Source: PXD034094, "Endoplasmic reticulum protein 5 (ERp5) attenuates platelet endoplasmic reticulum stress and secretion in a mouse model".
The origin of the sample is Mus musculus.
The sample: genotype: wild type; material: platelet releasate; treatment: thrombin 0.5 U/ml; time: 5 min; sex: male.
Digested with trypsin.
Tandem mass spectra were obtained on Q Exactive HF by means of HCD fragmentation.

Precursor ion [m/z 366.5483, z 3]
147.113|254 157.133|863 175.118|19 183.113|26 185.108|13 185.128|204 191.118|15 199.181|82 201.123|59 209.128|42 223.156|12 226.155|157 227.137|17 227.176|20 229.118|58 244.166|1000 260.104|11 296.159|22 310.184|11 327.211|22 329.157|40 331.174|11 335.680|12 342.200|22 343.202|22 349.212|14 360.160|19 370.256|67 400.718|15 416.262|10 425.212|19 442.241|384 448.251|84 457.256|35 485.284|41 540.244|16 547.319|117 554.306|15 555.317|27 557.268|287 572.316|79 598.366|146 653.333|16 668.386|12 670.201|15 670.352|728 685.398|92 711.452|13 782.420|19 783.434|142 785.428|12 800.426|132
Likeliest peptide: ALLDIGRDPK, secure
Mods: none
Theoretical neutral mass: 1096.6241 Da
Mass error: -0.9 ppm
Share of listed intensity explained: 66%
Backbone bonds with an ion: 6 of 9
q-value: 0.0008
Order not shown by the fragments: A1-L2, G6-D8
Peak labels: y1 (147.113), a2 (157.133), b2 (185.128), internal LL-CO (199.181), internal LD-CO (201.123), y2-H2O (226.155), y2-NH3 (227.137), internal LL (227.176), internal LD (229.118), y2 (244.166), internal IGR (327.211), internal GRD (329.157), internal LLD (342.200), y6^2+ (343.202), y7^2+ (400.718), internal DIGR (442.241), y8-H2O^2+ (448.251), y8^2+ (457.256), y5-H2O (554.306), y5 (572.316), y6 (685.398), y7-H2O (782.420), y7 (800.426)